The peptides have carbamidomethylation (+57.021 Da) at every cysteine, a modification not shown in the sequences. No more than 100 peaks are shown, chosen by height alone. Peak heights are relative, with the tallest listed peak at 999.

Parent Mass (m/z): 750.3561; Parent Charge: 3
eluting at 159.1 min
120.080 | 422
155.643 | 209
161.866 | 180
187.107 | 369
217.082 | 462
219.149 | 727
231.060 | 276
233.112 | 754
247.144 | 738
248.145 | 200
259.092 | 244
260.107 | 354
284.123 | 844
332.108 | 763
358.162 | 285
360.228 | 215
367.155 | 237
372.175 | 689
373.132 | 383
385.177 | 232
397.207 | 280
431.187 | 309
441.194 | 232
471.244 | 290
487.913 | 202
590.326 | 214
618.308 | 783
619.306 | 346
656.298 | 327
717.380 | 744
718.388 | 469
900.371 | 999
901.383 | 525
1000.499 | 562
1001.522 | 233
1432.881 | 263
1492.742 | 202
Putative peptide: FVIEEVPGELMQEDLATDDV
Posterior probability: 90%
Runners-up: none
Theoretical neutral mass: 2248.0457 Da | Precursor error: +0.3 ppm | Share of listed intensity explained: 61% | Backbone bonds with an ion: 6 of 19 | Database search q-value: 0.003 | Order not shown by the fragments: F1-V2, P7-E9, L10-D18, D19-V20
Ions assigned: 120.080 (F immonium), 219.149 (a_2), 233.112 (y_2), 247.144 (b_2), 248.145 (b_2 M+1), 284.123 (PGE internal), 332.108 (TDD internal), 358.162 (EEV internal), 360.228 (b_3), 372.175 (IEE internal), 373.132 (QED internal), 397.207 (PGEL internal), 471.244 (VIEE internal), 618.308 (b_5), 619.306 (b_5 M+1), 717.380 (b_6), 718.388 (b_6 M+1), 1000.499 (b_9)

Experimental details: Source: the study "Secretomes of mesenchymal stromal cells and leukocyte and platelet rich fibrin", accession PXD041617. Sample: Homo sapiens. The sample: material: L-PRF conditioned medium; extract: conditioned medium, 3 kDa ultrafiltration. Enzymatic digestion was performed using trypsin. Precursors were fragmented using HCD; instrument: LTQ Orbitrap Elite.